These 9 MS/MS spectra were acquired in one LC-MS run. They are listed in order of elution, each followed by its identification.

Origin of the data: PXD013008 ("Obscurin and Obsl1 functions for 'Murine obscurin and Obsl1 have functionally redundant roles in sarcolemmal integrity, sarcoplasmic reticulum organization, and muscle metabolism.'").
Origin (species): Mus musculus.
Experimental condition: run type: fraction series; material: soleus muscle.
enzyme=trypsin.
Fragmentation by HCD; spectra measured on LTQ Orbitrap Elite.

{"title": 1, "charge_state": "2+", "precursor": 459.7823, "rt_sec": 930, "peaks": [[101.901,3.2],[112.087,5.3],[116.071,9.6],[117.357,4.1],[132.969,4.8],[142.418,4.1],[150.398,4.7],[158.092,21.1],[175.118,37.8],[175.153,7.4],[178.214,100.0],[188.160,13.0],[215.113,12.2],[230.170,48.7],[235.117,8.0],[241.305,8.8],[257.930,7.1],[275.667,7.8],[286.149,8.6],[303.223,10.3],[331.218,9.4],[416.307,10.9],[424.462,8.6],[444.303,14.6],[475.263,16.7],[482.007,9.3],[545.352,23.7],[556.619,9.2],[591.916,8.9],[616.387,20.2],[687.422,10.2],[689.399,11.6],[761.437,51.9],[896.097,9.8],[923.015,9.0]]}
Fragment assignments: 175.118 = y1+, 475.263 = y5+, 331.218 = b1+, 444.303 = b2+, 545.352 = b3+, 616.387 = b4+, 687.422 = b5+, 158.092 = y1-NH3+, 215.113 = y2-NH3+, 286.149 = y3-NH3+, 303.223 = a1+, 416.307 = a2+, 112.087 = Imm-R-NH3, 230.170 = cleaved tag
Proposed sequence: [TMT6plex]-TITAAGR (0.99)
Matched intensity: 45%
Protein's organism: Mus musculus
Order taken from the database: none

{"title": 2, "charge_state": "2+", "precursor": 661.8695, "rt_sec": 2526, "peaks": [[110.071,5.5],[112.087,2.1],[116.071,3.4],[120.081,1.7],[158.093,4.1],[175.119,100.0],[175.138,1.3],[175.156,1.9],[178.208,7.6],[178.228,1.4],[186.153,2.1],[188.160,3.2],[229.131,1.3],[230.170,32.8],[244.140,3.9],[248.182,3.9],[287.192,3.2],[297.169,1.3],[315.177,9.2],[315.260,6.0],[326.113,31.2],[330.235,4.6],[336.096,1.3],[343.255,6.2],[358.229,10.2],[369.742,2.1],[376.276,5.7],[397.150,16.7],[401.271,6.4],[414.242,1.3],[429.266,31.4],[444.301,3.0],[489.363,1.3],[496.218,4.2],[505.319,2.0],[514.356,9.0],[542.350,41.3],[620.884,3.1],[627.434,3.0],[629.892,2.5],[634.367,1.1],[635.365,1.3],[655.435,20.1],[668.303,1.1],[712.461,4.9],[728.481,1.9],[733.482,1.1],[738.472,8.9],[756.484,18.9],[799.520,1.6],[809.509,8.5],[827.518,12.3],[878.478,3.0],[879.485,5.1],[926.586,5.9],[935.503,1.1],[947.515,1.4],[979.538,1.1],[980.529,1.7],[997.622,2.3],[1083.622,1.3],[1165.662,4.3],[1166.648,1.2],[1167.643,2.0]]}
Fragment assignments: 175.119 = y1+, 326.113 = y2+, 397.150 = y3+, 496.218 = y4+, 668.303 = y6+, 287.192 = b1+, 358.229 = b2+, 429.266 = b3+, 542.350 = b4+, 655.435 = b5+, 756.484 = b6+, 827.518 = b7+, 926.586 = b8+, 997.622 = b9+, 158.093 = y1-NH3+, 738.472 = b6-H2O+, 809.509 = b7-H2O+, 330.235 = a2+, 401.271 = a3+, 514.356 = a4+, 799.520 = a7+, 112.087 = Imm-R-NH3, 230.170 = cleaved tag
Proposed sequence: [TMT6plex]-GAALITAVAC[Trioxidation]R (0.90)
Matched intensity: 76%
Protein's organism: Mus musculus
Order taken from the database: none

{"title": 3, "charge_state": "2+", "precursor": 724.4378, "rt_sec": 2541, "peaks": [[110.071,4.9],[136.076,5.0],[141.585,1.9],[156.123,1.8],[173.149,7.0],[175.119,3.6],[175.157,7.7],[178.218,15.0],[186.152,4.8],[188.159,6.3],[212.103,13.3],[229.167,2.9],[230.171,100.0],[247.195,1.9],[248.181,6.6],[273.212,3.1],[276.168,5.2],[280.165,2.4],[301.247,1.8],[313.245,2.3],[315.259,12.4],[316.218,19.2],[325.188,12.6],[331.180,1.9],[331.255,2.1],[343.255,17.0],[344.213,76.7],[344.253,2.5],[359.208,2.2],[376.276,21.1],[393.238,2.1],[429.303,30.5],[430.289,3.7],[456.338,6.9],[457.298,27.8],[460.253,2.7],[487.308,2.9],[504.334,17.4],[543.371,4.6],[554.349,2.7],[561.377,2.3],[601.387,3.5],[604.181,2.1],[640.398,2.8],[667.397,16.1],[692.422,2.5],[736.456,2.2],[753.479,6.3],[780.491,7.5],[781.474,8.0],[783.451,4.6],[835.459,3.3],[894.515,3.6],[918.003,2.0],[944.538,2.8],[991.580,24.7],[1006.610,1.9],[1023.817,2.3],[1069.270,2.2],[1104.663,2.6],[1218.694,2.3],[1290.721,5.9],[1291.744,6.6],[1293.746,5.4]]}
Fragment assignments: 376.276 = y1+, 504.334 = y2+, 667.397 = y3+, 894.515 = y5+, 991.580 = y6+, 1104.663 = y7+, 344.213 = b1+, 457.298 = b2+, 554.349 = b3+, 781.474 = b5+, 944.538 = b6+, 487.308 = y2-NH3+, 316.218 = a1+, 429.303 = a2+, 753.479 = a5+, 212.103 = internal-PN, 325.188 = internal-LPN, 136.076 = Imm-Y, 230.171 = cleaved tag
Proposed sequence: [TMT6plex]-NLPNLYQK[TMT6plex] (0.99)
Matched intensity: 67%
Protein's organism: Mus musculus
Order taken from the database: N4-L5

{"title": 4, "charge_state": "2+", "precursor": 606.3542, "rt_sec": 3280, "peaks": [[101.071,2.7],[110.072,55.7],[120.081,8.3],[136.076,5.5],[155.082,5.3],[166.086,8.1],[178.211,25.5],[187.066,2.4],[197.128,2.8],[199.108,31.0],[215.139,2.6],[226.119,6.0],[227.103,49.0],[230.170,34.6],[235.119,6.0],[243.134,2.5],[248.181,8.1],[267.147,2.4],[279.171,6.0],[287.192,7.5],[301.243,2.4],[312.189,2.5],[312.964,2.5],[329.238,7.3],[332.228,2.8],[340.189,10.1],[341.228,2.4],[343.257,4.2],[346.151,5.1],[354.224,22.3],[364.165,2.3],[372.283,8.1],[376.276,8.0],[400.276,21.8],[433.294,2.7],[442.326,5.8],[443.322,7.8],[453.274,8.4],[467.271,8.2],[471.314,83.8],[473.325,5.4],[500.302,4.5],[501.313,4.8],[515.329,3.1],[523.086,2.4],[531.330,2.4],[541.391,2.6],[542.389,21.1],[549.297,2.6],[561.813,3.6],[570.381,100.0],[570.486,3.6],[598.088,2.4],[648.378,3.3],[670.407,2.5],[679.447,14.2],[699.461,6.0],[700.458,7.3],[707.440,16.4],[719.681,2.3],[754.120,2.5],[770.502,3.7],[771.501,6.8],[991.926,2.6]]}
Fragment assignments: 166.086 = y1+, 279.171 = y2+, 287.192 = b1+, 400.276 = b2+, 471.314 = b3+, 570.381 = b4+, 707.440 = b5+, 354.224 = b5++, 467.271 = b7++, 372.283 = a2+, 443.322 = a3+, 542.389 = a4+, 679.447 = a5+, 199.108 = internal-PE-CO, 215.139 = internal-EL-CO, 227.103 = internal-PE, 235.119 = internal-HP, 243.134 = internal-EL, 340.189 = internal-PEL, 110.072 = Imm-H, 120.081 = Imm-F, 230.170 = cleaved tag
Proposed sequence: [TMT6plex]-GIAVHPELF (0.99)
Matched intensity: 73%
Protein's organism: Mus musculus
Order taken from the database: P6-E7

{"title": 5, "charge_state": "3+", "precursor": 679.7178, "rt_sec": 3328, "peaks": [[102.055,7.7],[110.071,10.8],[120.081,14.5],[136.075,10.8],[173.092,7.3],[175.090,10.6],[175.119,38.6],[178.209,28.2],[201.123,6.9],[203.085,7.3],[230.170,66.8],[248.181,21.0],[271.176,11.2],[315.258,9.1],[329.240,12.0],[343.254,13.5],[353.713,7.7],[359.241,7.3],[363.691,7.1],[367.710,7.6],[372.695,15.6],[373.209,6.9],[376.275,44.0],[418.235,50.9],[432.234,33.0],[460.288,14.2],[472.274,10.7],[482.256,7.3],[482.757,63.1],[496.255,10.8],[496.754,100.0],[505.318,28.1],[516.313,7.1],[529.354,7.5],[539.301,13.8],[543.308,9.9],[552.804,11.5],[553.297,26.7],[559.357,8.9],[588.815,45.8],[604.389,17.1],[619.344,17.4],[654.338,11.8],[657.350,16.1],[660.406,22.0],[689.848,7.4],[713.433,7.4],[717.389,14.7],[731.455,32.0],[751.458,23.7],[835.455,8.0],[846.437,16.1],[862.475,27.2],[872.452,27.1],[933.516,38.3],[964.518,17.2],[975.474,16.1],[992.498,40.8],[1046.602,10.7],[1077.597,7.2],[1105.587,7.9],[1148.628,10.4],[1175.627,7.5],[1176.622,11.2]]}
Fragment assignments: 376.275 = y1+, 505.318 = y2+, 604.389 = y3+, 751.458 = y4+, 472.274 = b2+, 543.308 = b3+, 657.350 = b4+, 872.452 = b6+, 102.055 = Imm-E, 120.081 = Imm-F, 230.170 = cleaved tag
Proposed sequence: [TMT6plex]-QNANSQLSTLFVEK[TMT6plex] (0.99)
Matched intensity: 21%
Protein's organism: Mus musculus
Order taken from the database: Q1-N2, S5-Q6, L7-L10

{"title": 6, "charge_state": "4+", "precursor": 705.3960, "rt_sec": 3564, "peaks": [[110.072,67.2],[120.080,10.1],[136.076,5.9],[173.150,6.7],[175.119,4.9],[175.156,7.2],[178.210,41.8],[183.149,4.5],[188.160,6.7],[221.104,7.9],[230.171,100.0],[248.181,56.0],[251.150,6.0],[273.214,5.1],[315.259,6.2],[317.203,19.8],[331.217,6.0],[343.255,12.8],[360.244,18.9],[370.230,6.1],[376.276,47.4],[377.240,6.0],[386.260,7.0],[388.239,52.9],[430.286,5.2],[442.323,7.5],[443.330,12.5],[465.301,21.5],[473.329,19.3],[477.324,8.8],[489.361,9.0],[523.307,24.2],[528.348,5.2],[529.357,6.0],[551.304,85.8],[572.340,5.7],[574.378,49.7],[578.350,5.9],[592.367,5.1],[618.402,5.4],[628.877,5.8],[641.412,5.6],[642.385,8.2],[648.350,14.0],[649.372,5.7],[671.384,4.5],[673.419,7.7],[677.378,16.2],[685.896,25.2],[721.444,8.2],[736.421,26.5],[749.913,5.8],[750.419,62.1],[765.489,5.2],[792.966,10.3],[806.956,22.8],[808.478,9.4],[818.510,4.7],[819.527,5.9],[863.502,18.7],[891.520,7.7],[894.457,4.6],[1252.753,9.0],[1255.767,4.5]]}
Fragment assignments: 376.276 = y1+, 477.324 = y2+, 574.378 = y3+, 721.444 = y4+, 808.478 = y5+, 386.260 = b2+, 572.340 = b3+, 465.301 = b4++, 578.350 = b6++, 628.877 = b7++, 685.896 = b8++, 750.419 = b9++, 806.956 = b10++, 863.502 = b11++, 891.520 = y6-CH4SO+, 677.378 = b8-NH3++, 110.072 = Imm-H, 120.080 = Imm-F, 230.171 = cleaved tag
Proposed sequence: [TMT6plex]-GVWK[TMT6plex]PETNEILHM[Oxidation]SFPTK[TMT6plex] selected as M+1 (0.98)
Matched intensity: 46%
Protein's organism: Mus musculus
Order taken from the database: G1-V2, P5-E6, H12-M13

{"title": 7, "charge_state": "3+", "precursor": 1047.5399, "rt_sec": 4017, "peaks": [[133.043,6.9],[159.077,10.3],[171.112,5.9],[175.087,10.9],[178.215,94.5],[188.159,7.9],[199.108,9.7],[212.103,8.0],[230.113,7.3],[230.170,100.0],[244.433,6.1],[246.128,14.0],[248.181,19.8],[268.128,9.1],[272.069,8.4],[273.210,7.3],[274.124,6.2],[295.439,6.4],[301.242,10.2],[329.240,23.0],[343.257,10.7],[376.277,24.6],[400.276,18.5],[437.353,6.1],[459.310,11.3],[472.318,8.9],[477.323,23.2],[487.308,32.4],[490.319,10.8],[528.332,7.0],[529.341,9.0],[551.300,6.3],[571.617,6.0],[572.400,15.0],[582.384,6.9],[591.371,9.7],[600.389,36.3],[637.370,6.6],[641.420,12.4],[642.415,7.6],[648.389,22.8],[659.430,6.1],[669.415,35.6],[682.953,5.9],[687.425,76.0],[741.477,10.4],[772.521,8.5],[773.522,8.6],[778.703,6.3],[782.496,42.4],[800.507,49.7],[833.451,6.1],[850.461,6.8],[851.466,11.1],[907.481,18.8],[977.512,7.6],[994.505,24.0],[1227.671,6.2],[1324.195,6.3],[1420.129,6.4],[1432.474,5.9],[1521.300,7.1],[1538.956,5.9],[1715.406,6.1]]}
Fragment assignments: 376.277 = y1+, 477.323 = y2+, 591.371 = y3+, 648.389 = y4+, 850.461 = y5+, 907.481 = y6+, 994.505 = y7+, 329.240 = b1+, 400.276 = b2+, 487.308 = b3+, 600.389 = b4+, 687.425 = b5+, 800.507 = b6+, 582.384 = b4-H2O+, 669.415 = b5-H2O+, 782.496 = b6-H2O+, 1227.671 = b10-H2O+, 301.242 = a1+, 459.310 = a3+, 572.400 = a4+, 659.430 = a5+, 159.077 = internal-AS, 171.112 = internal-PT-CO, 199.108 = internal-PT, 212.103 = internal-TQ-H2O, 230.113 = internal-TQ, 246.128 = internal-C[Carbamidomethyl]L-CO, 274.124 = internal-C[Carbamidomethyl]L, 133.043 = Imm-C(cam), 230.170 = cleaved tag
Proposed sequence: [TMT6plex]-VASISLPTSC[Carbamidomethyl]ASAGTQC[Carbamidomethyl]LISGW[Oxidation]GNTK[TMT6plex] (0.90)
Matched intensity: 65%
Protein's organism: Bos taurus
Order taken from the database: P7-I19

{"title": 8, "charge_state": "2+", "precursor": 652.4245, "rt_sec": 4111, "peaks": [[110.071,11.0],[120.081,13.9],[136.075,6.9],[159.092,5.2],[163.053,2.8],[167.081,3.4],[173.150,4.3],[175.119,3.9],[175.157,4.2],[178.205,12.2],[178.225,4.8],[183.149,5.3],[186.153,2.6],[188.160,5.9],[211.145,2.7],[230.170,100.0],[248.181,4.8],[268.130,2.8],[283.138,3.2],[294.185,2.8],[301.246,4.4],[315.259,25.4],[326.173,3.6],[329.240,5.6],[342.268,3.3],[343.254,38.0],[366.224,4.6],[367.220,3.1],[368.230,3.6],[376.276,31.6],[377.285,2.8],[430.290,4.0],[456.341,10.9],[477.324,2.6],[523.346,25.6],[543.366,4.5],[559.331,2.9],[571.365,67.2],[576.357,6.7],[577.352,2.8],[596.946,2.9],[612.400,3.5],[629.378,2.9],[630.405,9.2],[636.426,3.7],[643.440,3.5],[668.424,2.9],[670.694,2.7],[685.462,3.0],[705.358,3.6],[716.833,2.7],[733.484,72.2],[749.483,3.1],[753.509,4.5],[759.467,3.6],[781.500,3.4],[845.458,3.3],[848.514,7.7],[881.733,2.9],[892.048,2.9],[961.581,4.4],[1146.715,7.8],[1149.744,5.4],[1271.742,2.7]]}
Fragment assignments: 376.276 = y1+, 523.346 = y2+, 636.426 = y3+, 733.484 = y4+, 848.514 = y5+, 961.581 = y6+, 343.254 = b1+, 456.341 = b2+, 571.365 = b3+, 668.424 = b4+, 781.500 = b5+, 315.259 = a1+, 543.366 = a3+, 753.509 = a5+, 183.149 = internal-PI-CO, 211.145 = internal-PI, 326.173 = internal-LDP, 120.081 = Imm-F, 230.170 = cleaved tag
Proposed sequence: [TMT6plex]-ILDPIFK[TMT6plex] (0.99)
Matched intensity: 69%
Protein's organism: Mus musculus
Order taken from the database: none

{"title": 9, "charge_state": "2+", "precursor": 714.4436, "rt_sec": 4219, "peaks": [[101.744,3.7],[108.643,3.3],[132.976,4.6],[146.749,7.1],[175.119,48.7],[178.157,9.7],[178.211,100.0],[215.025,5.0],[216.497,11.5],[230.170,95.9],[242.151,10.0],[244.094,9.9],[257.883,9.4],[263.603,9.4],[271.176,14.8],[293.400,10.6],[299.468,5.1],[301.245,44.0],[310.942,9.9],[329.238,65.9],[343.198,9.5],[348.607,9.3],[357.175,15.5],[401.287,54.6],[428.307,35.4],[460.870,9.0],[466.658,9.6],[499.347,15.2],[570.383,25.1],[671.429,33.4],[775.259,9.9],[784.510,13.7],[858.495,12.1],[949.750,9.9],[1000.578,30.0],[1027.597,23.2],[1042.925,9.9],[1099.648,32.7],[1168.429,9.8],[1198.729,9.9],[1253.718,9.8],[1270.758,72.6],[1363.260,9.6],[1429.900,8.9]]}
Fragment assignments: 175.119 = y1+, 401.287 = y3+, 1000.578 = y9+, 1099.648 = y10+, 329.238 = b1+, 428.307 = b2+, 499.347 = b3+, 570.383 = b4+, 671.429 = b5+, 784.510 = b6+, 1027.597 = b8+, 271.176 = y2-NH3+, 301.245 = a1+, 242.151 = internal-LQ, 244.094 = internal-QD, 343.198 = internal-TLQ, 357.175 = internal-LQD, 230.170 = cleaved tag
Proposed sequence: [TMT6plex]-VVAATLQDIIR (0.99)
Matched intensity: 60%
Order taken from the database: Q7-D8